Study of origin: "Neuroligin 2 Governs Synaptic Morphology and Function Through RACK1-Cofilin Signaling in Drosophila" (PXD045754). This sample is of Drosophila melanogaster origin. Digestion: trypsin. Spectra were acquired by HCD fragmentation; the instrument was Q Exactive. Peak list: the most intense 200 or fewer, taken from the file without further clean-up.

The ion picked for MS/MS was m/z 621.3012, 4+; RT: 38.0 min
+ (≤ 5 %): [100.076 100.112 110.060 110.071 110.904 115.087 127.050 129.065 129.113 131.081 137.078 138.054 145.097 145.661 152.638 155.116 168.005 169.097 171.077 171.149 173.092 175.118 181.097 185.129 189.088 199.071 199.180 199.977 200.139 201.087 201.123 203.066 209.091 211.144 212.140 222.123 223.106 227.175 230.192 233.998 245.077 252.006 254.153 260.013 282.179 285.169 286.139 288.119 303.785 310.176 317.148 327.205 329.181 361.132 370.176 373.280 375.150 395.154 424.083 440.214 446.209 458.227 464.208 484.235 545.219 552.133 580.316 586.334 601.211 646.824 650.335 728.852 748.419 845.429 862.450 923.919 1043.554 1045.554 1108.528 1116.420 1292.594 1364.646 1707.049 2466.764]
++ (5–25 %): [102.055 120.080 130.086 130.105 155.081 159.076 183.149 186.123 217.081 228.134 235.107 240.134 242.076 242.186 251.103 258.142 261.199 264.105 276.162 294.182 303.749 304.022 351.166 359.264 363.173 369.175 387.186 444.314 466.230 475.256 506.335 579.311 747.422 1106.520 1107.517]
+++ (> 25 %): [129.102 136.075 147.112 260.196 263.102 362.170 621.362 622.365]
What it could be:
- EKEPIATGSDYGKDEDSSEALLK [good]
Modifications: none; Theoretical neutral mass: 2481.1759 Da; Precursor mass error: -0.1 ppm; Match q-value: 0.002; Protein: Spectrin alpha chain (alpha-Spec, P13395); Residues: 911-933
Annotated peaks: 102.06 -> a1; 129.10 -> y1-H2O; 130.09 -> y1-NH3; 130.11 -> y1-H2O M+1; 136.08 -> immonium Y; 137.08 -> immonium Y M+1; 147.11 -> y1; 240.13 -> b2-H2O; 242.19 -> y2-H2O; 258.14 -> b2; 260.20 -> y2; 261.20 -> y2 M+1; 282.18 -> internal PIA; 288.12 -> internal SEA; 361.13 -> internal TGSD; 369.18 -> b3-H2O; 370.18 -> b3-H2O M+1; 373.28 -> y3; 375.15 -> internal SSEA; 387.19 -> b3; 444.31 -> y4; 466.23 -> b4-H2O; 484.24 -> b4; 579.31 -> b5-H2O; 580.32 -> b5-H2O M+1; 747.42 -> y7; 845.43 -> y8-NH3; 862.45 -> y8; 1106.52 -> y10; 1107.52 -> y10 M+1; 1108.53 -> y10 M+2